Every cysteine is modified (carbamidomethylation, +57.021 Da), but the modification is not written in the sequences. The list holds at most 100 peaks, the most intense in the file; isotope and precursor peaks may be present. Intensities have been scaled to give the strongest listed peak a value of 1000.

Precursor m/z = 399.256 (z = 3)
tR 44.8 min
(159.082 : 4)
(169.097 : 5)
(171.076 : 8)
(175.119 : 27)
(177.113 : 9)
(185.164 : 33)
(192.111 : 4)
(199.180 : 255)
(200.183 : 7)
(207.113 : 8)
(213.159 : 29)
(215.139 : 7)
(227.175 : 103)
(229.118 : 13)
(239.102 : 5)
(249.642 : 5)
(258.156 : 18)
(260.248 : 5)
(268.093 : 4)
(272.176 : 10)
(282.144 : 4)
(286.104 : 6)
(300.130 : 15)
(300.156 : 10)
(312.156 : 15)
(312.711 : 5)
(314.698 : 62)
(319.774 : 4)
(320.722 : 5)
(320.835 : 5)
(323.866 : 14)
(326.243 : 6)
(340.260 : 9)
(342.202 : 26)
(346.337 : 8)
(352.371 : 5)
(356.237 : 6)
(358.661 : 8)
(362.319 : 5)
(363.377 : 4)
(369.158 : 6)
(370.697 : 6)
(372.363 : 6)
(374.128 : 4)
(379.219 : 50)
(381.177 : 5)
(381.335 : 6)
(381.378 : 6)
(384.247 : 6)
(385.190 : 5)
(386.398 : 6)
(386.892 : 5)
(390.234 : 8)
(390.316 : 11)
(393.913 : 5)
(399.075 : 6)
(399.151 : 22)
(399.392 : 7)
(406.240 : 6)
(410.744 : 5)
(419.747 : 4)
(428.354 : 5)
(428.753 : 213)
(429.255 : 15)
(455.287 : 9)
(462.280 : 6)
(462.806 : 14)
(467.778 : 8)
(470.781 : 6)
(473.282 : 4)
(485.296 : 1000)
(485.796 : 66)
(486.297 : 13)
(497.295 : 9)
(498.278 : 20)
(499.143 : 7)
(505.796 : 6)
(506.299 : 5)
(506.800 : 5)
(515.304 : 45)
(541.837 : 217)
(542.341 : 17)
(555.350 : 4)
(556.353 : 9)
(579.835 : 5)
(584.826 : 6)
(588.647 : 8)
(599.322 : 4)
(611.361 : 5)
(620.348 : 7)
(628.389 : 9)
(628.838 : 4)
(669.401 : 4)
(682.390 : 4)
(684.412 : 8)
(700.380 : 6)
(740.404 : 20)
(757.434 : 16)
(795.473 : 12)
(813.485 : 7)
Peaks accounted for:
- 175.119: y1 +R
- 515.304: y4 +PSR
- 258.156: y4++
- 628.389: y5 +I
- 314.698: y5++
- 757.434: y6 +E
- 379.219: y6++
- 428.753: y7++ +V
- 485.296: y8++ +L
- 323.866: y8+++
- 541.837: y9++ +L
- 227.175: b2 +LL
- 340.260: b3 +L
- 497.295: y4-H2O
- 498.278: y4-NH3
- 249.642: y4-NH3++
- 611.361: y5-NH3
- 740.404: y6-NH3
- 419.747: y7-H2O++
- 199.180: a2
- 185.164: int LV-CO
- 213.159: int LV
- 229.118: int VE
- 326.243: int LLV
- 342.202: int LVE
- 455.287: int LLVE
- 200.183: a2 13C
- 429.255: y7++ 13C
- 485.796: y8++ 13C
- 486.297: y8++ 13C2
- 542.341: y9++ 13C
Peptide: LLLVEIPSRR (99%)
Elemental formula: C54H98N16O14 | Calculated mass: 1194.7448 Da | Intensity explained: 84% | Bond coverage: 7 of 9 | Protein's organism: Toxoplasma gondii | Precursor neutral mass: 1194.746 Da

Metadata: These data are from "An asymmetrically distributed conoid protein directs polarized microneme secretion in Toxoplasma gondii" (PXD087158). Source species: Toxoplasma gondii ME49. Experimental condition: extract: streptavidin enrichment of biotinylated proteins, in-gel tryptic digest. Protease for the digest: trypsin.